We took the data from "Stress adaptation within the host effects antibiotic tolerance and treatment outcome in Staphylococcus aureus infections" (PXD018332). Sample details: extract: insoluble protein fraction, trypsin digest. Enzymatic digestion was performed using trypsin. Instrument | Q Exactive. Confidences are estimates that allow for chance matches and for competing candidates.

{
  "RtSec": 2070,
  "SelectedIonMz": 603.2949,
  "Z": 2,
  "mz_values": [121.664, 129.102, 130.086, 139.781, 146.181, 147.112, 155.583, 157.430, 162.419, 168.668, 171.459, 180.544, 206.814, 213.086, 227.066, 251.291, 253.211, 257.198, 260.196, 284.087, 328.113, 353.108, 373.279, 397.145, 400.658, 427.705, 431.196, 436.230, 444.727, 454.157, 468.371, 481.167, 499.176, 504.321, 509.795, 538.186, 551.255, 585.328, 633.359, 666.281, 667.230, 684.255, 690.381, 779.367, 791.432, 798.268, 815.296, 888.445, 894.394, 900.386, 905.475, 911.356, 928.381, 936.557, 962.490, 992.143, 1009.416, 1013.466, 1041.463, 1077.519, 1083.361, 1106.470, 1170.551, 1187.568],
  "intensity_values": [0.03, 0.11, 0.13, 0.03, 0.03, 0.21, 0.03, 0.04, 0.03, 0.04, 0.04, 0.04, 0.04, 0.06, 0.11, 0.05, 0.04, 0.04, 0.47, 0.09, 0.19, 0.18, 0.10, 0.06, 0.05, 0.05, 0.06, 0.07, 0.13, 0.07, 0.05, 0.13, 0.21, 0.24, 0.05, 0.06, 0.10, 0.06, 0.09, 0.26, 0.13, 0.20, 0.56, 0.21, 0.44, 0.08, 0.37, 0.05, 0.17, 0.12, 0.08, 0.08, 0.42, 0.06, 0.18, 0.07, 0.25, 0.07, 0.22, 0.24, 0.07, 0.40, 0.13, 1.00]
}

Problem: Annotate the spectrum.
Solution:
* 690.381 = y(6)
* 260.196 = y(2)
* 791.432 = y(7)
* 928.381 = b(9)-18
* 815.296 = b(8)-18
* 504.321 = y(4)
* 1077.519 = y(10)
* 1041.463 = b(10)-18
* 147.112 = y(1)
* 499.176 = b(5)-17
* 684.255 = b(7)-18
* 962.490 = y(9)
* 444.727 = y(8)-17^2
* 130.086 = y(1)-17
* 129.102 = y(1)-18
* 227.066 = b(2)-17
* 373.279 = y(3)
* 633.359 = y(5)
* 284.087 = b(3)-17
* 905.475 = y(8)
* 431.196 = int. GEMI
* 397.145 = b(4)-18
* 888.445 = y(8)-17

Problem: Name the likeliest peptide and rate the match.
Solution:
1) QDGNTGEMILK | 0.99

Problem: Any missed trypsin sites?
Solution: It has none.

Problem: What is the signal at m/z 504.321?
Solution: For m/z 504.321, the assignment is y(4): the last 4 residues (MILK), charge 1+.

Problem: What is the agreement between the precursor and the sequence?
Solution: The mass error is -0.4 ppm, as the calculated m/z is 603.2952.